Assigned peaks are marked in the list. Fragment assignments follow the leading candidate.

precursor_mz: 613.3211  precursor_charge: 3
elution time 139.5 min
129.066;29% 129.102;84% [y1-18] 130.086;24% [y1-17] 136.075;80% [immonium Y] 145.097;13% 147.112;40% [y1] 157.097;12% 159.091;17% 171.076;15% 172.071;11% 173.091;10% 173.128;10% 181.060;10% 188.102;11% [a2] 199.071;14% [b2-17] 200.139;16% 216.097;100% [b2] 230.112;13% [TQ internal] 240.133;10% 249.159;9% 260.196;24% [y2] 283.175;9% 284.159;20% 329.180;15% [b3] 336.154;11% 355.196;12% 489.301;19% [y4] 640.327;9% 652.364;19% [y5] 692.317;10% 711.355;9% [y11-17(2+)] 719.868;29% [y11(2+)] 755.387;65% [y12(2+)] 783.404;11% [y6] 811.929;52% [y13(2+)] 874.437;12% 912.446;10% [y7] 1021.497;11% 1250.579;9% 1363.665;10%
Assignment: TNLAQRIEEMYTQIK, probability 0.99
Share of listed intensity explained: 69%
Backbone bonds with an ion: 9 of 14
Observed mass: 1836.941 Da
Residues whose order the peaks leave open: T1-N2, Q5-E8, T12-Q13

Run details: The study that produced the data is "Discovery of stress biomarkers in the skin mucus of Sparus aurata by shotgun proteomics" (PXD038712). Source species: Sparus aurata. Sample conditions: material: skin mucus; treatment: hypoxia. Protein digestion was performed with trypsin. Instrument used: Q Exactive.